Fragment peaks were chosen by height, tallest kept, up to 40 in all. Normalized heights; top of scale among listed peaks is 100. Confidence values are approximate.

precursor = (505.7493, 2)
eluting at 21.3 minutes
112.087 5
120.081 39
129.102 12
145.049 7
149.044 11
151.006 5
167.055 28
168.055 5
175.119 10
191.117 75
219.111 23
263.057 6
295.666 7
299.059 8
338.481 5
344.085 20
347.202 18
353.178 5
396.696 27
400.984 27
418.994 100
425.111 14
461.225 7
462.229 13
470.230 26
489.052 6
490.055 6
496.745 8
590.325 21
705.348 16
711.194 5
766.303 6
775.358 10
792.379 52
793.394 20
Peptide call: AFSDKDTAR - 0.99
Modifications: none
Formula: C42H67N13O16
Precursor mass error: +1.2 ppm
Intensity explained: 58%
Bonds covered: 7 of 8
Precursor neutral mass: 1009.484 Da
Peak assignments:
immonium R-NH3	112.09
immonium F	120.08
y1	175.12
a2	191.12
b2	219.11
y5 2+	295.67
y3	347.20
y6 2+	353.18
y7 2+	396.70
y8-H2O 2+	461.23
y4	462.23
y8 2+	470.23
precursor-H2O 2+	496.75
y5	590.33
y6	705.35
y7-NH3	775.36
y7	792.38
y7 iso1	793.39

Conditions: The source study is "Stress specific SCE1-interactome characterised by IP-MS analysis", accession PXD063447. The sample comes from Arabidopsis thaliana. Anti-GFP magnetic bead IP, SDS-PAGE in-gel trypsin/Lys-C digestion, reverse-phase nanoLC (C18, 90 min gradient) on Q Exactive Orbitrap, data-dependent top 20 HCD. Proteolysis was carried out with trypsin. What were the spectra measured on? Q Exactive.